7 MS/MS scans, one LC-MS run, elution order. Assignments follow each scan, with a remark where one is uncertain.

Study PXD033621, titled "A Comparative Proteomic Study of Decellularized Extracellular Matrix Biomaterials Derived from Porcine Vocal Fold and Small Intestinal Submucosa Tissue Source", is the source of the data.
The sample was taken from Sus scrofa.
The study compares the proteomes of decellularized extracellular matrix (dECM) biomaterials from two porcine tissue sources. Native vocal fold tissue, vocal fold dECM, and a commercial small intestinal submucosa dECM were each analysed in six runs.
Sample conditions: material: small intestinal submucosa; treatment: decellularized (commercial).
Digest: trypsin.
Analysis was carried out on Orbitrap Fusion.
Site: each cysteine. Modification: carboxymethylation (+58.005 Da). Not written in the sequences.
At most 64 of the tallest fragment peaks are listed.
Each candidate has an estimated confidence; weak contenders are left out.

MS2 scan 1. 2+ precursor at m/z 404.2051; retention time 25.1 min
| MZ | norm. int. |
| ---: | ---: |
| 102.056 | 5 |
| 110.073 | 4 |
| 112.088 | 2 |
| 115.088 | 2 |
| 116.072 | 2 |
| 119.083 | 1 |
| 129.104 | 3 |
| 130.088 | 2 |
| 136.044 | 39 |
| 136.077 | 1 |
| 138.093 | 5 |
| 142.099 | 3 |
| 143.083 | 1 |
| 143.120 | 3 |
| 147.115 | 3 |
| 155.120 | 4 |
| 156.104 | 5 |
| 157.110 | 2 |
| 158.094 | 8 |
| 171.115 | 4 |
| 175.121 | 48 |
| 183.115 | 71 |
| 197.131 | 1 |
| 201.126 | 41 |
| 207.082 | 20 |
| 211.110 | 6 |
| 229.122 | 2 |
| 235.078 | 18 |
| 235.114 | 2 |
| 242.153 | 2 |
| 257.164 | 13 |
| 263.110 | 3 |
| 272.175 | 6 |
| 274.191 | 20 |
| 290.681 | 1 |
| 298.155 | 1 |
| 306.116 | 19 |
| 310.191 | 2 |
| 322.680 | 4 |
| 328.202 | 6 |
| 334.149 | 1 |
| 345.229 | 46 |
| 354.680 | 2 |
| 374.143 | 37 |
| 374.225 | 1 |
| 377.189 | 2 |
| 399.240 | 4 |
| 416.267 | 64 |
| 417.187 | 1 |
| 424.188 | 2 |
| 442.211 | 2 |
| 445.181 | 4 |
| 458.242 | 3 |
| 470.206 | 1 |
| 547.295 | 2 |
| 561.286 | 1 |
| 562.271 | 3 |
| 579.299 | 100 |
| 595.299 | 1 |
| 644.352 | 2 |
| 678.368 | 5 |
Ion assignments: 175.121 y1, 274.191 y2, 345.229 y3, 416.267 y4, 579.299 y5, 678.368 y6, 229.122 b2, 157.110 y1-H2O, 158.094 y1-NH3, 257.164 y2-NH3, 328.202 y3-NH3, 399.240 y4-NH3, 562.271 y5-NH3, 211.110 b2-H2O, 374.143 b3-H2O, 445.181 b4-H2O, 102.056 a1, 201.126 a2, 115.088 int(AA-CO), 143.083 int(AA), 143.120 int(AV-CO), 171.115 int(AV), 207.082 int(M[+31.9898]A-CO), 235.078 int(M[+31.9898]A), 235.114 int(VM[+31.9898]-CO), 242.153 int(AAV), 263.110 int(VM[+31.9898]), 306.116 int(M[+31.9898]AA), 334.149 int(VM[+31.9898]A), 112.088 immonium R-NH3
Likeliest peptide: EVM[+31.9898]AAVR [very likely]
Mods: dioxidation on M3; Precursor error: +0.0 ppm; Measured neutral mass: 806.396 Da

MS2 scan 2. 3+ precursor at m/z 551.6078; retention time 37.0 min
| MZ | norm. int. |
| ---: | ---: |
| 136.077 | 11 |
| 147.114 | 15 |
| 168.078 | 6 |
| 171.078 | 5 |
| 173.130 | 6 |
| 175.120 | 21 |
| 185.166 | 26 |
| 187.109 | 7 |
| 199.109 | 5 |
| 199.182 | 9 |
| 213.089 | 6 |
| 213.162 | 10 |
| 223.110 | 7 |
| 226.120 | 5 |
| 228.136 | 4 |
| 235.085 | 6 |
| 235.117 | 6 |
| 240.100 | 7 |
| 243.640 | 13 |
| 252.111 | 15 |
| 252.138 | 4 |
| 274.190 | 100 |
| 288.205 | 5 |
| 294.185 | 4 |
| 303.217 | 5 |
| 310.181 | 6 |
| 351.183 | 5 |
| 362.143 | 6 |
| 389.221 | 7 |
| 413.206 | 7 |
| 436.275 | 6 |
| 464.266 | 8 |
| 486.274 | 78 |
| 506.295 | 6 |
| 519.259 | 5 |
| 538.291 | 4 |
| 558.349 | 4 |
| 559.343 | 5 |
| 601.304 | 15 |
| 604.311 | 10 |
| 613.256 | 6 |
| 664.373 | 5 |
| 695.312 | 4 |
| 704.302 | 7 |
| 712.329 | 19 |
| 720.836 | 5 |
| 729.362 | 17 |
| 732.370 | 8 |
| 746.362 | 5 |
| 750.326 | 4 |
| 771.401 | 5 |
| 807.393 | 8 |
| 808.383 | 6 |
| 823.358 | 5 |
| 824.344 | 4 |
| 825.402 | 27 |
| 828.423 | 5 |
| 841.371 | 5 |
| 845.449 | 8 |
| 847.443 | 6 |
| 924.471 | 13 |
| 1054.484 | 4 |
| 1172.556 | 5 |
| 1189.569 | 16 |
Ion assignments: 175.120 y1, 274.190 y2, 389.221 y3, 486.274 y4, 243.640 y4++, 601.304 y5, 729.362 y6, 828.423 y7, 1189.569 y10, 720.836 y12++, 213.162 b2, 464.266 b4, 825.402 b7, 413.206 b7++, 924.471 b8, 712.329 y6-NH3, 310.181 b3-NH3, 807.393 b7-H2O, 808.383 b7-NH3, 185.166 a2, 436.275 a4, 199.109 int(PT), 213.089 int(DP), 228.136 int(VQ), 252.111 int(NH), 351.183 int(VNH), 362.143 int(PTM[+31.9898]), 704.302 int(PTM[+31.9898]VQD)
Likeliest peptide: IVNHPTM[+31.9898]VQDPDVR [very likely]
Mods: dioxidation on M7; Precursor error: +1.7 ppm; Measured neutral mass: 1651.802 Da

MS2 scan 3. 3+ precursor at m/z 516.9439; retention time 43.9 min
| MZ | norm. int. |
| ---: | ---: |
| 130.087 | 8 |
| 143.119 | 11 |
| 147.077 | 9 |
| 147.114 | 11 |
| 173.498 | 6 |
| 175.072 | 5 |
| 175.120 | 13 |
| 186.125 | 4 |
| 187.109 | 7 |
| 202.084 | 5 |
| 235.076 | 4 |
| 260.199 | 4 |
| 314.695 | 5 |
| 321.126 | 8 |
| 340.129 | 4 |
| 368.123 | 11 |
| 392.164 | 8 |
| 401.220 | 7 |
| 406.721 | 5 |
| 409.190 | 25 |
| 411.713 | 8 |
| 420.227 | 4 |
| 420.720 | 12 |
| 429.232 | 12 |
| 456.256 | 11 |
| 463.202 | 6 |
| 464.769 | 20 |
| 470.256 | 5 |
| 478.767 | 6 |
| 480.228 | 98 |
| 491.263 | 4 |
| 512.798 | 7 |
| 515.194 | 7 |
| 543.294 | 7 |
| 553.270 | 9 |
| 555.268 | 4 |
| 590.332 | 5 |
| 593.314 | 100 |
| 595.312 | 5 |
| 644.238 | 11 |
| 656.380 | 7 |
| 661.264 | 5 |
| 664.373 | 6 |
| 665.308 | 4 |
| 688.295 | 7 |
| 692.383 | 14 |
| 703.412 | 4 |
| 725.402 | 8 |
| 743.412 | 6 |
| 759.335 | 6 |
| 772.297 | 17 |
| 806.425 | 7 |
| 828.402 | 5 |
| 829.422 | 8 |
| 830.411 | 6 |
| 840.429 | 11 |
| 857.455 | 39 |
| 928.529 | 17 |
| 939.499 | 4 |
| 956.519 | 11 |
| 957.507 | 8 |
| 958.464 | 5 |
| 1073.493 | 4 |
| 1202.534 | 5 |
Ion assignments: 175.120 y1, 409.190 y3, 480.228 y4, 593.314 y5, 692.383 y6, 806.425 y7, 543.294 b4, 656.380 b5, 743.412 b6, 857.455 b7, 429.232 b7++, 956.519 b8, 478.767 b8++, 321.126 y2-NH3, 392.164 y3-NH3, 463.202 y4-NH3, 725.402 b6-H2O, 840.429 b7-NH3, 420.227 b7-H2O++, 420.720 b7-NH3++, 939.499 b8-NH3, 470.256 b8-NH3++, 928.529 a8, 202.084 int(SN), 235.076 int(AM[+31.9898])
Likeliest peptide: KREELSNVLAAM[+31.9898]R [very likely]
Mods: dioxidation on M12; Precursor error: +0.6 ppm; Protein match: 60S ribosomal protein L36 (RPL36, A0A4X1VRZ2); Measured neutral mass: 1547.810 Da

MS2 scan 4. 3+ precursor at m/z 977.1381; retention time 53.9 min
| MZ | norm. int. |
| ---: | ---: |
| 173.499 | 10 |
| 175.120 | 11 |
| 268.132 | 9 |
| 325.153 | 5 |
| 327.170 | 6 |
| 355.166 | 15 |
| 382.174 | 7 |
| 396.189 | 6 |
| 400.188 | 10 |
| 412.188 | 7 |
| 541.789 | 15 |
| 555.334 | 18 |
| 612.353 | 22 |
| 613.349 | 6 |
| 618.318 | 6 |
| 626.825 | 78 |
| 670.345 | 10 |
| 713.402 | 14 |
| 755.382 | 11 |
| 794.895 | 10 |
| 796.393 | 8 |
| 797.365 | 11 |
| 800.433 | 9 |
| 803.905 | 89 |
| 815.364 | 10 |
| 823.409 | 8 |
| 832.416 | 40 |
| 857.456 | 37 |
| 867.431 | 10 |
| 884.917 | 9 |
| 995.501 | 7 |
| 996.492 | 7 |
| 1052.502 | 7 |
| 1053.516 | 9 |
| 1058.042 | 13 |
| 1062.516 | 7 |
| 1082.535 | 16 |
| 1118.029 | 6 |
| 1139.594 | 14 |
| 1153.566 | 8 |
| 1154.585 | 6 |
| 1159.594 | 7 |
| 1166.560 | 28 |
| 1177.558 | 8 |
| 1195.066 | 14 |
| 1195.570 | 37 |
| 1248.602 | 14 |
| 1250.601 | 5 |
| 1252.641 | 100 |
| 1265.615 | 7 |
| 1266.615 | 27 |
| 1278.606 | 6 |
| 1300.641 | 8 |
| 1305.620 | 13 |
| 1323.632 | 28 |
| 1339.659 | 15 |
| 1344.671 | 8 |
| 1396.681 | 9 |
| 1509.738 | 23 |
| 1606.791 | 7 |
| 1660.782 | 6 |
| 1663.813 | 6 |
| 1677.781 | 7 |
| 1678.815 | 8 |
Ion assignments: 175.120 y1, 555.334 y5, 612.353 y6, 713.402 y7, 800.433 y8, 857.456 y9, 541.789 y11++, 1139.594 y12, 1252.641 y13, 626.825 y13++, 1339.659 y14, 670.345 y14++, 1396.681 y15, 1509.738 y16, 755.382 y16++, 1606.791 y17, 803.905 y17++, 1663.813 y18, 832.416 y18++, 1058.042 y23++, 1265.615 y28++, 400.188 b5, 815.364 b10, 1195.570 b14, 1266.615 b15, 1323.632 b16, 1677.781 b20, 618.318 y13-NH3++, 794.895 y17-H2O++, 823.409 y18-H2O++, 1300.641 y29-NH3++, 382.174 b5-H2O, 797.365 b10-H2O, 1177.558 b14-H2O, 1248.602 b15-H2O, 1305.620 b16-H2O, 268.132 int(GPP[+15.9949]), 325.153 int(GPP[+15.9949]G), 355.166 int(SGPP[+15.9949]), 396.189 int(P[+15.9949]GPQ)
Likeliest peptide: GPTGSP[+15.9949]GTSGPP[+15.9949]GLAGPP[+15.9949]GSP[+15.9949]GPQGSTGP[+15.9949]PGIR [long shot]; alternatively GPTGSP[+15.9949]GTSGP[+15.9949]PGLAGPP[+15.9949]GSP[+15.9949]GPQGSTGPP[+15.9949]GIR [long shot]
The fragments leave the site open.
Measured neutral mass: 2928.392 Da

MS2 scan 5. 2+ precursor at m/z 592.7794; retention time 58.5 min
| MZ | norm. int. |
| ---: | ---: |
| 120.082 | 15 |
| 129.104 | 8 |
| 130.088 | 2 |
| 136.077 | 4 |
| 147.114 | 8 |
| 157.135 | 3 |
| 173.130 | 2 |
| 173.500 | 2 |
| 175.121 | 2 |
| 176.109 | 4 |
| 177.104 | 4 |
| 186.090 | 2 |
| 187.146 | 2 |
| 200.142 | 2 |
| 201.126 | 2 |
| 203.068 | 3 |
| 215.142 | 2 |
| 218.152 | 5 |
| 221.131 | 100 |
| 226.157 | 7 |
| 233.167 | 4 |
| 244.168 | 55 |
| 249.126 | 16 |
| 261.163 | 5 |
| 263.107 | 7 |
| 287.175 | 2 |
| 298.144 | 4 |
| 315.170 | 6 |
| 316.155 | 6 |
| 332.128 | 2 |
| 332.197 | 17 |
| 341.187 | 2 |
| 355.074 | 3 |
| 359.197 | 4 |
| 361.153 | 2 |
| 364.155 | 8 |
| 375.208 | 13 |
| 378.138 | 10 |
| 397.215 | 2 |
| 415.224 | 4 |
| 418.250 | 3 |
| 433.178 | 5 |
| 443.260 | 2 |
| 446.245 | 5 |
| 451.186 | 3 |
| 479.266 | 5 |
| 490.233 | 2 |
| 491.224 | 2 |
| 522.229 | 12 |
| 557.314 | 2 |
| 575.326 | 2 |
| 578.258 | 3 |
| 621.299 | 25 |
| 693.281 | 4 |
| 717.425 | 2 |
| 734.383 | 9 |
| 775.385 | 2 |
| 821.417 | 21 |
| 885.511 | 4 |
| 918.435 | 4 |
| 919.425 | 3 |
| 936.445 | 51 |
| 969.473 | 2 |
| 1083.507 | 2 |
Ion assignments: 147.114 y1, 244.168 y2, 359.197 y3, 522.229 y4, 621.299 y5, 734.383 y6, 821.417 y7, 936.445 y8, 1083.507 y9, 249.126 b2, 364.155 b3, 451.186 b4, 129.104 y1-H2O, 130.088 y1-NH3, 226.157 y2-H2O, 341.187 y3-H2O, 918.435 y8-H2O, 919.425 y8-NH3, 433.178 b4-H2O, 221.131 a2, 173.130 int(SI-CO), 201.126 int(SI), 203.068 int(DS), 263.107 int(FD), 298.144 int(DSI-H2O), 316.155 int(DSI), 378.138 int(VM[+31.9898]D), 415.224 int(DSIV), 491.224 int(IVM[+31.9898]D), 120.082 immonium F
Likeliest peptide: TFDSIVM[+31.9898]DPK [very likely]
Mods: dioxidation on M7; Precursor error: +1.0 ppm; Measured neutral mass: 1183.544 Da

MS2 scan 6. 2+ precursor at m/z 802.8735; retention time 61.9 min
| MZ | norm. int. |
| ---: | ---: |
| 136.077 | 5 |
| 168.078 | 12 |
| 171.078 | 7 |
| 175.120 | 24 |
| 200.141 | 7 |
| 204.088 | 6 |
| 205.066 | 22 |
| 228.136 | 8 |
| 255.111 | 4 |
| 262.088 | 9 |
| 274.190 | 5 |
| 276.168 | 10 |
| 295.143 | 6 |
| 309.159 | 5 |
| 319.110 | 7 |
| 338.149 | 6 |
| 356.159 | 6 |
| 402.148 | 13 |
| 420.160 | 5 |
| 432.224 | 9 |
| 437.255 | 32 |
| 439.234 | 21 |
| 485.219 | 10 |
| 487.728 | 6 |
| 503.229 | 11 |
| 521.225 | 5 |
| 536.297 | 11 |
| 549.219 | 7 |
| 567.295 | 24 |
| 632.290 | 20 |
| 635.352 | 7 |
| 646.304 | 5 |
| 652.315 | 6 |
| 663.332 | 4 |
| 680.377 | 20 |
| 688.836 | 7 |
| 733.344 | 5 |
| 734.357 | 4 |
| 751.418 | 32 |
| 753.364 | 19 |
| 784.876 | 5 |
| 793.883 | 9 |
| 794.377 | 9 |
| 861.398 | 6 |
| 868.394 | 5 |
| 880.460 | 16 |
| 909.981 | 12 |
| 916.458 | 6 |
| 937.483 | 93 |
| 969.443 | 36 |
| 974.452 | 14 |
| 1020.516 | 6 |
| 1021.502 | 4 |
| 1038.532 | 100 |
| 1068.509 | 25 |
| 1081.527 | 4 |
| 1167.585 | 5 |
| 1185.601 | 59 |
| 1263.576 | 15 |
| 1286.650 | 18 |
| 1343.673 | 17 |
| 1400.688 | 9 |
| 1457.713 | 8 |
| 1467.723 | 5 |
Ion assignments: 175.120 y1, 276.168 y2, 439.234 y3, 567.295 y4, 680.377 y5, 751.418 y6, 880.460 y7, 937.483 y8, 1038.532 y9, 1185.601 y10, 1286.650 y11, 1343.673 y12, 1400.688 y13, 1457.713 y14, 205.066 b2, 262.088 b3, 319.110 b4, 420.160 b5, 432.224 y7-NH3++, 1020.516 y9-H2O, 1021.502 y9-NH3, 1167.585 y10-H2O, 663.332 y12-H2O++, 255.111 b4-CH4SO, 356.159 b5-CH4SO, 402.148 b5-H2O, 503.229 b6-CH4SO, 549.219 b6-H2O, 136.077 immonium Y
Likeliest peptide: M[+15.9949]GGGTFTGEALQYTR [near certain]
Mods: oxidation on M1; Precursor error: +1.5 ppm; Measured neutral mass: 1603.732 Da

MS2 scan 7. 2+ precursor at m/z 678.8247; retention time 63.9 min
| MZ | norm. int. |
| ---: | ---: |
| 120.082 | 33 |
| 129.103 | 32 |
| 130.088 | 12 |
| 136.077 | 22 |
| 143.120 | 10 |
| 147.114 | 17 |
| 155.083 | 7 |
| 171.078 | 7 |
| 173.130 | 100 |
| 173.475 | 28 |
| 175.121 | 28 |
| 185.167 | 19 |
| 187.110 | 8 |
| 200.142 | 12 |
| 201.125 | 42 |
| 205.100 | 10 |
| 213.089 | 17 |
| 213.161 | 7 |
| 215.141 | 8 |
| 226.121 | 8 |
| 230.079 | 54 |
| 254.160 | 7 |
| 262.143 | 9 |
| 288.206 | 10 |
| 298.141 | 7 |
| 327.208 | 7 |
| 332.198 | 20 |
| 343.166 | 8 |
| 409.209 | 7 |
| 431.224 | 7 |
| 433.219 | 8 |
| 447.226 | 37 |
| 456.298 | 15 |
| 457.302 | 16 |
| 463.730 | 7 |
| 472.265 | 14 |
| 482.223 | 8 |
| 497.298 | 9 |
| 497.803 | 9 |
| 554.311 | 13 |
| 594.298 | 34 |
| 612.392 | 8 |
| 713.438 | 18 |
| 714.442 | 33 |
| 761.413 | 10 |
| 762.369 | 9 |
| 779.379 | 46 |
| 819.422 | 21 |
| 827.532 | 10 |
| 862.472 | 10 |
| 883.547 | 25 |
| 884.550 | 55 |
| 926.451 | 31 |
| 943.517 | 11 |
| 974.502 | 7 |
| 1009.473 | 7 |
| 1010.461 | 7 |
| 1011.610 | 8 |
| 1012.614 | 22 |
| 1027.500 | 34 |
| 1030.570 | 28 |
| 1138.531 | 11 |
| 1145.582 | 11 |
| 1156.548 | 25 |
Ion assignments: 147.114 y1, 332.198 y3, 447.226 y4, 594.298 y5, 779.379 y7, 926.451 y8, 463.730 y8++, 1027.500 y9, 1156.548 y10, 201.125 b2, 431.224 b4, 129.103 y1-H2O, 130.088 y1-NH3, 1138.531 y10-H2O, 173.130 a2, 120.082 immonium F
Likeliest peptide: SIETFGQFN[+0.9840]GQK [near certain]
Mods: deamidation on N9; Precursor error: -0.7 ppm; Measured neutral mass: 1355.635 Da